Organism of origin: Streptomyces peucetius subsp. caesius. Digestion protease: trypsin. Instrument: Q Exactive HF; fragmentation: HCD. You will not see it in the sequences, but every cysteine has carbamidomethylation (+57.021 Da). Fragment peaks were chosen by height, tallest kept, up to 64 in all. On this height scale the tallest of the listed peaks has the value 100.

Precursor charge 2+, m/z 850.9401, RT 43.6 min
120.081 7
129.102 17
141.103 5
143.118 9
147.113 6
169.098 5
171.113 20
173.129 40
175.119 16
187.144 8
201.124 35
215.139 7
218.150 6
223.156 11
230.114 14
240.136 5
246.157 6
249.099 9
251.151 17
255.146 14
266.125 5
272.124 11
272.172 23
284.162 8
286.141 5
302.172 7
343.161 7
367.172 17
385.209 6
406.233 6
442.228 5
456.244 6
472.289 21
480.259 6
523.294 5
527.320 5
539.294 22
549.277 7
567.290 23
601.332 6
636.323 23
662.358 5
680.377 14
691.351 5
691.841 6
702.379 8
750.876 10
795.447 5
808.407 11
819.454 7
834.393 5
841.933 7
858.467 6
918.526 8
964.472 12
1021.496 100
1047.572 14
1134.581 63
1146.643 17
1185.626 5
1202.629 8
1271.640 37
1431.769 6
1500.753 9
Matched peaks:
mz,ion
120.081,immonium F
143.118,LG-CO internal
171.113,LG internal
173.129,a2
175.119,y1
201.124,b2
223.156,HL-CO internal
230.114,TQ internal
251.151,HL internal
255.146,y2-NH3
266.125,QH internal
272.172,y2
284.162,b3-H2O
286.141,LGD internal
302.172,b3
367.172,TQH internal
472.289,y4
480.259,TQHL internal
539.294,a5
549.277,b5-H2O
567.290,b5
601.332,y5
636.323,y11^2+
662.358,b6-H2O
680.377,b6
691.351,y12-H2O^2+
691.841,y12-NH3^2+
702.379,y6
750.876,y13^2+
841.933,parent-H2O^2+
964.472,y8
1021.496,y9
1134.581,y10
1271.640,y11
1500.753,y13
Interpretation: TVTQHLGDFTESLPR (prob. 0.99)
Formula: C74H117N21O25
Mass error: +7.5 ppm
Intensity explained: 74%
Measured neutral mass: 1699.866 Da
Order not fixed by the main ion series: T1-V2, D8-F9, S12-L13